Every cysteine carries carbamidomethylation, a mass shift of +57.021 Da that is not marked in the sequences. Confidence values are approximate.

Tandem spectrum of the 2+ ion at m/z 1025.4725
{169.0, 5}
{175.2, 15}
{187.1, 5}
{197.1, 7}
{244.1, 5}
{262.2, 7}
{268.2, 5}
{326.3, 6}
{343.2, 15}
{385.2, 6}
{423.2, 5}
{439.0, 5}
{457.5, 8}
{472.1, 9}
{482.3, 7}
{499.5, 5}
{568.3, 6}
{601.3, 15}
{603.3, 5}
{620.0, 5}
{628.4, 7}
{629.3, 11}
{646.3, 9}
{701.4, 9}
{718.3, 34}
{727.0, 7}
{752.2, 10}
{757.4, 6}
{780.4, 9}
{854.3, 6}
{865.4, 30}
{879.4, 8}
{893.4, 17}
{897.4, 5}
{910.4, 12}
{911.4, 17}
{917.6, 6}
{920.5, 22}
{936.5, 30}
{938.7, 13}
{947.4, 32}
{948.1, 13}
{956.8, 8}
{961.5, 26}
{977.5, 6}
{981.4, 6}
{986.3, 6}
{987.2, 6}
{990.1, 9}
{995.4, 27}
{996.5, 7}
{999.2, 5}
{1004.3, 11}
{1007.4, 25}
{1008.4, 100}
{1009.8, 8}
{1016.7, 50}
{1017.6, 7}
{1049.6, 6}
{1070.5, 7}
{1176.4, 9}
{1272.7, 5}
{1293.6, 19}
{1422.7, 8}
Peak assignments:
175.2	y1 +R
343.2	y3 +PA
499.5	y4 +R
628.4	y5 +E
757.4	y6 +E
947.4	y16 2+
603.3	b5
718.3	b6 +D
920.5	b8 +SD
1049.6	b9 +E
1293.6	b11 +ED
1422.7	b12 +E
326.3	y3-NH3
482.3	y4-NH3
197.1	b2-NH3
423.2	b4-NH3
701.4	b6-NH3
938.7	b16 2+ or y16-H2O 2+
1016.7	p-H2O 2+
What it could be: {"RGLLYDSDEEDEERPAR": "almost certain, 99%"}
Monoisotopic mass: 2048.9399 Da
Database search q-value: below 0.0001
Precursor neutral mass: 2048.930 Da

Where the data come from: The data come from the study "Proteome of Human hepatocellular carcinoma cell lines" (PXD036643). Derived from Homo sapiens. Conditions of this sample: run type: fraction series; strain: HCCLM3; material: cultured cells; health: hepatocellular carcinoma; medium: DMEM with 10% fetal bovine serum; extract: whole-cell lysate tryptic peptides, high-pH reversed-phase fractionated; fraction: 1. The protease used was trypsin. Precursors were fragmented using HCD; instrument: Q Exactive HF. Low-resolution MS/MS; allow 0.5 m/z on fragment masses.